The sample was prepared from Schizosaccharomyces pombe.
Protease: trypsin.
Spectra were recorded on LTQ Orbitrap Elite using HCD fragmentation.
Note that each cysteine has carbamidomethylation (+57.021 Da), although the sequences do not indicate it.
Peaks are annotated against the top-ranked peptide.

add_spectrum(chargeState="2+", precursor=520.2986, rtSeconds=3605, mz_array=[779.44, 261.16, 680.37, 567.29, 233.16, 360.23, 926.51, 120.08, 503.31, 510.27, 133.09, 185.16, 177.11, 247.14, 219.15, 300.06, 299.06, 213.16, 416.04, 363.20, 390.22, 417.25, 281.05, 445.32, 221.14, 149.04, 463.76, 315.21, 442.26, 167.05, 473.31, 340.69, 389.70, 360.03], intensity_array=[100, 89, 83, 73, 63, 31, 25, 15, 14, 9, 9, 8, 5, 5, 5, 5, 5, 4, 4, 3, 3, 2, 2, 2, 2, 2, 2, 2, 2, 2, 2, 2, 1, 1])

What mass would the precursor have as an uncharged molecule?
Computed: 1038.583 Da. Method: (m/z − 1.00728) × 2.

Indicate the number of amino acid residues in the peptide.
Its length is 9 residues.

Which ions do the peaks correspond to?
363.20  y3 +TSR
510.27  y4 +F
567.29  y5 +G
680.37  y6 +I
340.69  y6++
779.44  y7 +V
390.22  y7++
926.51  y8 +F
463.76  y8++
261.16  b2 +IF
360.23  b3 +V
473.31  b4 +I
233.16  a2
445.32  a4
185.16  internal-VI-CO
213.16  internal-VI
219.15  internal-FV-CO
247.14  internal-FV
417.25  internal-FVIG
120.08  imm(F)

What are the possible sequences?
{"IFVIGFTSR": "very strong"}